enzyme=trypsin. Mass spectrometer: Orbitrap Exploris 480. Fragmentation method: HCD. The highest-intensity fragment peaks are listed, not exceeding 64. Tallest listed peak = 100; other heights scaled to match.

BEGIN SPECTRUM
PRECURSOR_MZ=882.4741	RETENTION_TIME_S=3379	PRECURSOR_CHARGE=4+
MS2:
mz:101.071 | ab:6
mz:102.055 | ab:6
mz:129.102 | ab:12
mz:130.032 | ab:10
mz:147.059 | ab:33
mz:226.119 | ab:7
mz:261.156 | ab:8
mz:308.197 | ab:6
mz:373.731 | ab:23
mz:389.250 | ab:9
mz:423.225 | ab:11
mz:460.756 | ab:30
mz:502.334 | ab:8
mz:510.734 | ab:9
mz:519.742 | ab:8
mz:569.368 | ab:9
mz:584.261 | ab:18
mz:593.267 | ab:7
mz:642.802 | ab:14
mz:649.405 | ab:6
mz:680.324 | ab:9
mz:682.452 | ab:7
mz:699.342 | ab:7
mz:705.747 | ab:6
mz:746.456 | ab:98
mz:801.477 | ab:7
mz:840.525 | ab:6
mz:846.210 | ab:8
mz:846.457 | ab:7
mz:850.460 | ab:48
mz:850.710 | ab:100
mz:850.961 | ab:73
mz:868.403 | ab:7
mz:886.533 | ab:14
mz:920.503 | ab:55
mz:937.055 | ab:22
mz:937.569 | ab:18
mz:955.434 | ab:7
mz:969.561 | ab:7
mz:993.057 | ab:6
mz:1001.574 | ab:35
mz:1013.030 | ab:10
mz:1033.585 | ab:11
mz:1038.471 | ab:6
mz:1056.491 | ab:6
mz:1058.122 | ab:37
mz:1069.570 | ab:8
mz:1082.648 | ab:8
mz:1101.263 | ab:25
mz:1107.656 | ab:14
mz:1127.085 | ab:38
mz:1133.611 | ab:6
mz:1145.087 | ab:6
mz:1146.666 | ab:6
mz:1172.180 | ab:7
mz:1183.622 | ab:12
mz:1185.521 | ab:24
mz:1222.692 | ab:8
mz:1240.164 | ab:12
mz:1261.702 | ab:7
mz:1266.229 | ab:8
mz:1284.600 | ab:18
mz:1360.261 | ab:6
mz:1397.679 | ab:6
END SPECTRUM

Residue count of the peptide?
Peptide length = 33 residues.

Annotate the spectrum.
mz,ion
261.156,y3
389.250,y4
502.334,y5
649.405,y6
746.456,y7
373.731,y7 2+
920.503,y8
460.756,y8 2+
1033.585,y9
1146.666,y10
1261.702,y11
801.477,y14 2+
886.533,y16 2+
937.055,y17 2+
1001.574,y18 2+
1058.122,y19 2+
705.747,y19 3+
1107.656,y20 2+
1172.180,y21 2+
1222.692,y22 2+
1266.229,y23 2+
1360.261,y25 2+
1101.263,y30 3+
850.460,y31 4+
226.119,b3
680.324,b7
1133.611,b22 2+
129.102,y1-H2O
993.057,y18-NH3 2+
101.071,a2
308.197,int(PPL)
423.225,int(PPLD)
102.055,E immonium
850.710,y31 4+ 13C
850.961,y31 4+ 13C2

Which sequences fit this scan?
  GAPPLDEQSTSTEVLETGIKVIDLIC(pam)PFLKGGK	90%